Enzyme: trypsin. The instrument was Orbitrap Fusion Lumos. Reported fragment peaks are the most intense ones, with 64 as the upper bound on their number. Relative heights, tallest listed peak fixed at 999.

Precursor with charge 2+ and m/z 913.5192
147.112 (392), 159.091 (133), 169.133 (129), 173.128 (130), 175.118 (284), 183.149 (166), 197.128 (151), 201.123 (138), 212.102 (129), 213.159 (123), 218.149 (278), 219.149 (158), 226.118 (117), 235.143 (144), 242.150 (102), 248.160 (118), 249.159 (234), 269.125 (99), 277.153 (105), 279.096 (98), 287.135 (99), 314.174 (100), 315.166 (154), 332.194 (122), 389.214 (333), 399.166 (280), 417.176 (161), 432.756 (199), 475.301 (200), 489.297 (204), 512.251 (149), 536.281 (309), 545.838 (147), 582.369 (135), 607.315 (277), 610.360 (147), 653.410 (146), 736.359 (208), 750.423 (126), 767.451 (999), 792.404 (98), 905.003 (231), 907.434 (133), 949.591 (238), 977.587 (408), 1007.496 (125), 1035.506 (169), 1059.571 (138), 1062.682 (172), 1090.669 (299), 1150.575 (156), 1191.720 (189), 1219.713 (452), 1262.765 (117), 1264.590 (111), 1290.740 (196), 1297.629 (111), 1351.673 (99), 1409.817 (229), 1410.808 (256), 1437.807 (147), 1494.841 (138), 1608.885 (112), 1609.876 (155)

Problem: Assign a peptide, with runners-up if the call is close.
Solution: RQLLAANPILEAFGNAK (0.99)

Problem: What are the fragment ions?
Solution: {"767.451": "b7", "1219.713": "b11", "977.587": "b9", "147.112": "y1", "389.214": "y4", "536.281": "y5", "1090.669": "b10", "218.149": "y2", "607.315": "y6", "949.591": "a9", "905.003": "precursor-NH3++", "1409.817": "a13", "736.359": "y7", "489.297": "b9++", "432.756": "b8++", "1290.740": "b12", "1191.720": "a11", "1062.682": "a10", "1609.876": "b15 iso1", "315.166": "y3-NH3", "545.838": "b10++", "610.360": "b11++", "1437.807": "b13", "653.410": "b6", "201.123": "y2-NH3", "1059.571": "y10", "1494.841": "b14", "582.369": "b5", "212.102": "internal NP", "750.423": "b7-NH3", "332.194": "y3", "1608.885": "b15", "242.150": "internal QL"}

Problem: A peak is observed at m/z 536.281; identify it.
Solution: Ion y5 is the peak at m/z 536.281: the last 5 residues (FGNAK), charge 1+.

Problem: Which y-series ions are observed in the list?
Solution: y1, y2, y3, y4, y5, y6, y7 and y10.

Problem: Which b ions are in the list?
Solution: b5, b6, b7, b8, b9, b10, b11, b12, b13, b14 and b15.

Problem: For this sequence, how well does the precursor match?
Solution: Using the theoretical m/z of 913.5178, one obtains an error of +1.5 ppm.